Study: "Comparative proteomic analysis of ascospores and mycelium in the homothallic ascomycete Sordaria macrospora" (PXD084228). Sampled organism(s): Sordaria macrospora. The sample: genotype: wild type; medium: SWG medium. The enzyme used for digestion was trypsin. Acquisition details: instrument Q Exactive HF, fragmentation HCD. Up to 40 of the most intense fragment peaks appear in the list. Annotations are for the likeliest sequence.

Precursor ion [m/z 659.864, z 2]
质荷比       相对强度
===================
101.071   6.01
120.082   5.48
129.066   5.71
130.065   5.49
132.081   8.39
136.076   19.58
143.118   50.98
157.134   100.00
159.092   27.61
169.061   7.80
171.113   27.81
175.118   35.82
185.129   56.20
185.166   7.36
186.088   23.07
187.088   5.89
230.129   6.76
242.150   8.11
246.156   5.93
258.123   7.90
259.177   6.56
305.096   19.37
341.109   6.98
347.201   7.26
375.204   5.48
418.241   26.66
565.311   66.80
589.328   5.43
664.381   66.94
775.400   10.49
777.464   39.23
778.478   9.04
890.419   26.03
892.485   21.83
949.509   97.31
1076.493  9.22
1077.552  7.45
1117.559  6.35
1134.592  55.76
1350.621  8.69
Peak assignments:
m/z 157.134: a2
m/z 949.509: y9
m/z 664.381: y6
m/z 565.311: y5
m/z 185.129: b2
m/z 1134.592: y11
m/z 143.118: int LG-28
m/z 777.464: y7
m/z 175.118: y1
m/z 171.113: int LG
m/z 418.241: y4
m/z 186.088: int GQ
m/z 892.485: y8
m/z 242.150: b3
m/z 1077.552: y10
m/z 347.201: y3
m/z 1117.559: y11-17
m/z 101.071: imm. Q
m/z 246.156: y2
m/z 120.082: imm. F
Proposed peptide: ALGQGDIVFATAR
Confidence in the match: 99%
Molecular formula: C58H95N17O18
Explained intensity: 77%
Bond coverage: 11 of 12
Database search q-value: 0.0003
Precursor neutral mass: 1317.713 Da
Residues whose order the peaks leave open: A1-L2